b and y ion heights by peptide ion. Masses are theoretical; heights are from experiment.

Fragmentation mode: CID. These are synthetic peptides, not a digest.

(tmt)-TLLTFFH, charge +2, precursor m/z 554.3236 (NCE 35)
952.570(100) <b6>
805.502(47) <b5>
777.429(5) <y6>
664.345(1) <y5>
658.434(21) <b4>
557.386(5) <b3>
450.214(5) <y3>
444.302(6) <b2>
331.218(2) <b1>
303.145(18) <y2>
156.077(4) <y1>

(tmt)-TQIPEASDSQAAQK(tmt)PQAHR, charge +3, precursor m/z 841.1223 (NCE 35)
1556.775(2) <b13>
1450.808(3) <y11>
1428.717(2) <b12>
1357.680(2) <b11>
1286.643(2) <b10>
1235.717(5) <y9>
1174.124(39) <b18²⁺>
1164.680(11) <y8>
1158.584(2) <b9>
1105.594(11) <b17²⁺>
1096.074(6) <y18²⁺>
1093.643(5) <y7>
1071.552(39) <b8>
1070.076(9) <b16²⁺>
1032.045(14) <y17²⁺>
1006.047(2) <b15²⁺>
975.503(86) <y16²⁺>
965.584(7) <y6>
957.520(41) <b14²⁺>
956.525(6) <b7>
926.977(2) <y15²⁺>
869.493(5) <b6>
862.456(19) <y14²⁺>
826.937(8) <y13²⁺>
798.456(24) <b5>
783.421(13) <y12²⁺>
725.907(100) <y11²⁺>
682.391(4) <y10²⁺>
669.413(1) <b4>
618.362(8) <y9²⁺>
608.326(33) <y5>
582.844(7) <y8²⁺>
572.361(41) <b3>
547.325(4) <y7²⁺>
511.274(1) <y4>
483.296(4) <y6²⁺>
459.276(25) <b2>
383.215(3) <y3>
331.218(5) <b1>
312.178(2) <y2>

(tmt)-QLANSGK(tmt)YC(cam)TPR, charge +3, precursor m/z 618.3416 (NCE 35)
1311.668(3) <y9>
1197.625(3) <y8>
1157.704(1) <b7>
1110.593(3) <y7>
839.953(41) <b11²⁺>
800.446(9) <b6>
791.427(65) <b10²⁺>
748.398(100) <y11²⁺>
743.425(12) <b5>
740.903(60) <b9²⁺>
696.313(25) <y5>
691.856(49) <y10²⁺>
660.887(27) <b8²⁺>
656.393(35) <b4>
599.316(21) <y8²⁺>
579.356(37) <b7²⁺>
555.800(15) <y7²⁺>
542.350(21) <b3>
533.250(9) <y4>
527.289(9) <y6²⁺>
471.313(24) <b2>
373.219(4) <y3>
358.229(37) <b1>
272.172(12) <y2>
175.119(1) <y1>

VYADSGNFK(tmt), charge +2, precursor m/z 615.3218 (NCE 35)
967.505(45) <y7>
896.468(48) <y6>
854.368(23) <b8>
781.441(45) <y5>
707.299(14) <b7>
694.409(51) <y4>
637.387(28) <y3>
593.257(53) <b6>
565.788(21) <y8²⁺>
536.235(22) <b5>
523.344(69) <y2>
484.256(41) <y7²⁺>
449.203(23) <b4>
448.737(3) <y6²⁺>
391.224(5) <y5²⁺>
376.276(100) <y1>
334.176(16) <b3>
263.139(29) <b2>

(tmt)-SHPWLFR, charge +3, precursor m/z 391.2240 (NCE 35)
718.404(2) <y5>
621.351(6) <y4>
454.261(47) <b2>
435.271(14) <y3>
369.200(3) <b4²⁺>
359.705(100) <y5²⁺>
322.187(2) <y2>
317.202(2) <b1>
227.634(2) <b2²⁺>

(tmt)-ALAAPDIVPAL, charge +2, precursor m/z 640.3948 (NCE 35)
980.598(100) <b8>
979.582(5) <y10>
881.529(5) <b7>
724.424(1) <y7>
556.366(1) <b4>
485.328(18) <b3>
399.260(4) <y4>
301.207(7) <b1>
300.192(55) <y3>

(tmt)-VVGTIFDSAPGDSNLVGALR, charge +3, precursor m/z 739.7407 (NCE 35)
1119.625(59) <b9>
1098.590(90) <y11>
1048.588(4) <b8>
1001.537(4) <y10>
961.556(4) <b7>
944.516(5) <y9>
846.529(8) <b6>
829.489(4) <y8>
759.881(2) <y15²⁺>
699.460(52) <b5>
686.347(3) <y14²⁺>
628.414(7) <y6>
586.376(10) <b4>
585.317(9) <y12²⁺>
549.799(100) <y11²⁺>
515.330(35) <y5>
485.328(1) <b3>
472.762(5) <y9²⁺>
428.307(4) <b2>
416.262(25) <y4>
415.248(1) <y8²⁺>
359.240(4) <y3>
329.239(6) <b1>
288.203(7) <y2>

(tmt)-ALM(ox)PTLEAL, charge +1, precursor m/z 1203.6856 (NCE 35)
1072.591(95) <b8>
1001.554(100) <b7>
903.486(3) <y8>
872.511(37) <b6>
790.401(10) <y7>
759.427(13) <b5>
658.380(1) <b4>
643.366(13) <y6>
561.327(47) <b3>
414.291(18) <b2>

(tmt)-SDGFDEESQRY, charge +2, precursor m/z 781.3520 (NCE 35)
1245.502(6) <y10>
1224.522(7) <b9>
1130.475(57) <y9>
1096.463(9) <b8>
1073.453(2) <y8>
1009.431(36) <b7>
926.385(5) <y7>
880.389(24) <b6>
811.358(76) <y6>
751.346(100) <b5>
690.815(51) <b10²⁺>
682.315(28) <y5>
636.319(10) <b4>
553.273(29) <y4>
489.251(3) <b3>
466.241(4) <y3>
432.229(59) <b2>
338.182(2) <y2>
317.202(5) <b1>

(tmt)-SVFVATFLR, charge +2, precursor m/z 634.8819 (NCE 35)
1094.645(46) <b8>
981.561(40) <b7>
952.561(62) <y8>
853.493(100) <y7>
834.492(70) <b6>
733.445(70) <b5>
706.425(36) <y6>
662.407(71) <b4>
607.356(37) <y5>
563.339(68) <b3>
536.319(13) <y4>
435.271(7) <y3>
416.271(43) <b2>
317.202(43) <b1>
288.203(5) <y2>